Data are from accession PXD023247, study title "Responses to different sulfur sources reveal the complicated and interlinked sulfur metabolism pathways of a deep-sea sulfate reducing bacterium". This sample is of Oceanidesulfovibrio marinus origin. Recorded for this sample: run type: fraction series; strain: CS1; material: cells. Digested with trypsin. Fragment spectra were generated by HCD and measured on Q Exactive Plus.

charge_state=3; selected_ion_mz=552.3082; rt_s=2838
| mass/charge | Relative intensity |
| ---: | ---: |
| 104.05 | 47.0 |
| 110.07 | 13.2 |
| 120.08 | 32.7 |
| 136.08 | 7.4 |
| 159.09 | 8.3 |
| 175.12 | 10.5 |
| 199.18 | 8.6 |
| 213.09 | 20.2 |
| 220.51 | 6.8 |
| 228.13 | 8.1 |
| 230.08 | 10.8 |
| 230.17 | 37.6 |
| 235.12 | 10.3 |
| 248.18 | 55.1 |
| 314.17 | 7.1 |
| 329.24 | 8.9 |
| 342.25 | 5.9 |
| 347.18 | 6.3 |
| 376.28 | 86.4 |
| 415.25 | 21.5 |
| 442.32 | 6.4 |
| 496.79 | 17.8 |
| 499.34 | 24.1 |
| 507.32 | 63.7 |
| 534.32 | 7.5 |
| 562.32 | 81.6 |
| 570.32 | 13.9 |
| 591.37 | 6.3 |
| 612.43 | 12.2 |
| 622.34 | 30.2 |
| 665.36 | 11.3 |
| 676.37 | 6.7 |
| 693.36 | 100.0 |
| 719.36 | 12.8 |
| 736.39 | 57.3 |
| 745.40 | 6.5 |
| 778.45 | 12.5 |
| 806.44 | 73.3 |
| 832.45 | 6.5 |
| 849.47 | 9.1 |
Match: (+229.16)-GQFMLINDMK(+229.16)
Posterior probability: 99%
Formula: C68[13C]8H125N15[15N]2O19S2
Calculated monoisotopic mass: 1653.8988 Da
Intensity explained: 73%
Protein match: Rubrerythrin (DQK91_21470, A0A6P1ZEA9)
Position in protein: 143-152
Observed mass: 1653.903 Da
Residues whose order the peaks leave open: G1-Q2
Peak assignments: imm M at 104.05, imm F at 120.08, internal IN at 228.13, internal ND at 230.08, intact tag at 230.17, y1 at 376.28, b2 at 415.25, y2 at 507.32, a3 at 534.32, b3 at 562.32, y3 at 622.34, a4 at 665.36, b4 at 693.36, y4-NH3 at 719.36, y4 at 736.39, a5 at 778.45, b5 at 806.44, y5-NH3 at 832.45, y5 at 849.47